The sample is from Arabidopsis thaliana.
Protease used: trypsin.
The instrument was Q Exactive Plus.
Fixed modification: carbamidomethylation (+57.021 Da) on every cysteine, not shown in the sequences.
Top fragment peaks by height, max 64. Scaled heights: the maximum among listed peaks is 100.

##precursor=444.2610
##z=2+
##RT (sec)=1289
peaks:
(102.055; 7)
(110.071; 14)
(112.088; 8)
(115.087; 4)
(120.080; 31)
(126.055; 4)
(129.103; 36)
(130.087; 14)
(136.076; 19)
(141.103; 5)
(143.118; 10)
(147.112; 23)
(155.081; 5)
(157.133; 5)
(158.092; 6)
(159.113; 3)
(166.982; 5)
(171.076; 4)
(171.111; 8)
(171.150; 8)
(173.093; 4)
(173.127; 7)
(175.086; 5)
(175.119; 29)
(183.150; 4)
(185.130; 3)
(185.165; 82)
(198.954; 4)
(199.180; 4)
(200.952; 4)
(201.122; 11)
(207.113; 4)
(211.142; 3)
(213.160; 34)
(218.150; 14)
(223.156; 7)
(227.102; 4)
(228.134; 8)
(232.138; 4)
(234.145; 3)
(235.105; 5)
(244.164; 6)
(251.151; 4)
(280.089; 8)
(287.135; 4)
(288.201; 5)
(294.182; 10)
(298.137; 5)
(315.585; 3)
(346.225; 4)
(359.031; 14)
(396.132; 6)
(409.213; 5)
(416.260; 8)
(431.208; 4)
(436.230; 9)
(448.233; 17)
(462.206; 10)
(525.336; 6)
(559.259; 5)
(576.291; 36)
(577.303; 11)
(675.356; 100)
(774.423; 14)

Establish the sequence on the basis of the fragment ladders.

The precursor, m/z 444.2610 with charge state 2+, has neutral mass 886.507 Da.

The y ions, taken from the C-terminus, build up from water plus a proton (19.018):
y1 175.119: +156.101 = R
y2 288.201: +113.082 = L/I
y3 448.233: +160.032 = C(+57.02)
y4 576.291: +128.058 = Q
y5 675.356: +99.065 = V
y6 774.423: +99.067 = V
Whole peptide (MH+) minus the last y ion: 113.09 = L/I

The spectrum matches LVVQCLR, whose calculated mass is 886.506 Da. Telling L from I takes more than these masses.

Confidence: 0.99
Peak annotations:
* 112.088 = R-NH3 immonium
* 158.092 = y1-NH3
* 175.119 = y1
* 185.165 = a2
* 213.160 = b2
* 228.134 = VQ internal
* 288.201 = y2
* 431.208 = y3-NH3
* 448.233 = y3
* 559.259 = y4-NH3
* 576.291 = y4
* 675.356 = y5
* 774.423 = y6